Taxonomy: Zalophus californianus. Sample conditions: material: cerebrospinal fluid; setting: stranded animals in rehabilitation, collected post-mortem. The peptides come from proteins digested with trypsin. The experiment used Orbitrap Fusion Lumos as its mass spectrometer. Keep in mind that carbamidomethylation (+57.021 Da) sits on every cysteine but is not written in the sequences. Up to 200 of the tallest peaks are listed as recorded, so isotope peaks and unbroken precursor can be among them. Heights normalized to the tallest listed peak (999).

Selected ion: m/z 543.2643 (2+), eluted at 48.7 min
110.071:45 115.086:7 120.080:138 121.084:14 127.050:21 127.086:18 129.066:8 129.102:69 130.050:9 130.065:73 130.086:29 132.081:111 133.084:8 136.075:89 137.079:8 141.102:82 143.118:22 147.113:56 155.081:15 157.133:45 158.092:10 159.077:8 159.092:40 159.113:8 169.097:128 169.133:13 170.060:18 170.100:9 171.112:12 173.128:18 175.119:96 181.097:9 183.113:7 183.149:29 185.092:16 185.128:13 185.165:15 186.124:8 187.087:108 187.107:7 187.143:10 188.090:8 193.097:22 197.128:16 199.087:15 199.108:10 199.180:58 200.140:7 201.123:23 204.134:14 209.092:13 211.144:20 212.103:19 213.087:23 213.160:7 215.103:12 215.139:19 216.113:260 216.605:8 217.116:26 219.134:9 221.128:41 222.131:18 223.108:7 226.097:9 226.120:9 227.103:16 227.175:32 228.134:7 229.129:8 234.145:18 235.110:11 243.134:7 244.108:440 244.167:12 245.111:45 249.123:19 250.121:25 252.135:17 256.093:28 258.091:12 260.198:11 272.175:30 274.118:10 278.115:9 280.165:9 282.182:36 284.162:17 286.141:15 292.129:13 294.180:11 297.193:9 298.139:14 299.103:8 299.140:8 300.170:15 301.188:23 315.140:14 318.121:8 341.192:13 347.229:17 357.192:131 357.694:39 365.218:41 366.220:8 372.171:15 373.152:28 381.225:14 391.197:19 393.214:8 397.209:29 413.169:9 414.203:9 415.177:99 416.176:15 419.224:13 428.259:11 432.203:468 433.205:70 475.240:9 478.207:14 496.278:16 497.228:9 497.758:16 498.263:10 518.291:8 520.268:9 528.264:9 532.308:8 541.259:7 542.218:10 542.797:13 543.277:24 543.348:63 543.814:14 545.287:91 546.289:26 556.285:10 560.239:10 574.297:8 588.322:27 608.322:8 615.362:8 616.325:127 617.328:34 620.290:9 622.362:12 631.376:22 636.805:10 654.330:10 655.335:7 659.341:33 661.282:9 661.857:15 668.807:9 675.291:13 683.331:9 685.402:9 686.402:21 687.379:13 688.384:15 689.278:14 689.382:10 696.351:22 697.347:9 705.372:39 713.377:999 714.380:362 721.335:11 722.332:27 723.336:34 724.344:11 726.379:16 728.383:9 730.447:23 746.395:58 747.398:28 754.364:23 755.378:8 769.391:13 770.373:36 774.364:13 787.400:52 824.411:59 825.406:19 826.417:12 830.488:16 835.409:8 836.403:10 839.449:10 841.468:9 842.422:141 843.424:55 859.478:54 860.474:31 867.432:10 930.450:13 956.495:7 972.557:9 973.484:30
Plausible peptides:
1) GWEPAIPCR 0.99
Modified residues: only the fixed ones; Monoisotopic mass: 1084.5124 Da; Mass error: +1.5 ppm; Share of listed intensity explained: 57%; Bonds covered: 6 of 8; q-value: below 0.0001; Protein's organism: Zalophus californianus; Observed mass: 1084.514 Da; Residues the ladder does not order: G1-W2, P7-C8
Peak assignments: 141.102 internal PA-CO; 157.133 internal AI-CO; 158.092 y_1-NH3; 159.092 W immonium; 169.097 internal PA; 170.100 internal PA+i; 175.119 y_1; 183.149 internal IP-CO; 185.128 internal AI; 199.108 internal EP-CO; 209.092 internal EP-H2O; 211.144 internal IP; 216.113 a_2; 217.116 a_2+i; 226.097 b_2-H2O; 227.103 internal EP; 244.108 b_2; 245.111 b_2+i; 258.091 internal PC; 282.182 internal PAI; 298.139 internal EPA; 318.121 y_2-NH3; 357.192 y_6²⁺; 357.694 y_6²⁺+i; 373.152 b_3; 415.177 y_3-NH3; 416.176 y_3-NH3+i; 432.203 y_3; 433.205 y_3+i; 528.264 y_4-NH3; 545.287 y_4; 546.289 y_4+i; 616.325 y_5; 617.328 y_5+i; 654.330 b_6; 655.335 b_6+i; 696.351 y_6-NH3; 713.377 y_6; 714.380 y_6+i; 824.411 y_7-H2O; 842.422 y_7; 843.424 y_7+i